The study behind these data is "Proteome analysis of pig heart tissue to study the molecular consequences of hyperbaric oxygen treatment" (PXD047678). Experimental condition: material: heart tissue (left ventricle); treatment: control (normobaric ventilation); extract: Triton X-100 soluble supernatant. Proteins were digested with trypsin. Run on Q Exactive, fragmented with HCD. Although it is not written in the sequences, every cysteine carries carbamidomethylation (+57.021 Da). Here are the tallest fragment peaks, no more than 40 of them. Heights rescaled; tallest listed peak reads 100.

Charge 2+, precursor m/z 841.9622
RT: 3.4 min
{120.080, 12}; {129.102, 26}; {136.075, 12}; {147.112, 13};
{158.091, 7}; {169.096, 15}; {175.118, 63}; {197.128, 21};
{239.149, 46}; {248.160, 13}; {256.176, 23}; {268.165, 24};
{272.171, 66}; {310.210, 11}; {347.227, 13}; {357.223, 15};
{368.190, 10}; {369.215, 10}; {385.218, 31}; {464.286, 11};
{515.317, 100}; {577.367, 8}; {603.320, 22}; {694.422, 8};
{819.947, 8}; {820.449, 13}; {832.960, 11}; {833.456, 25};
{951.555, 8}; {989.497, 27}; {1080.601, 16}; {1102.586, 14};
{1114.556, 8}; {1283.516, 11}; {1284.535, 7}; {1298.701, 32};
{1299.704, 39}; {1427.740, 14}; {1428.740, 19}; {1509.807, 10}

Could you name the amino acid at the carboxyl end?
R, that is, arginine.

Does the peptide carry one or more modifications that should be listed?
No modifications to list.

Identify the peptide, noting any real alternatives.
VREPVISAVEQTAQR
Est. probability: 99%
Runners-up: n/a

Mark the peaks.
158.091 y1-NH3, 175.118 y1, 197.128 internal PV, 239.149 b2-NH3, 256.176 b2, 310.210 internal PVI, 357.223 a3, 368.190 b3-NH3, 385.218 b3, 603.320 y5, 694.422 b6, 832.960 prec-H2O^2+, 951.555 b9, 989.497 y9, 1080.601 b10, 1102.586 y10, 1298.701 y12, 1299.704 y12 isotope, 1427.740 y13, 1428.740 y13 isotope

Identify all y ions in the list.
y1, y5, y9, y10, y12 and y13.

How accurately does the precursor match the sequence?
Error in ppm: -0.8 (calculated m/z 841.9628).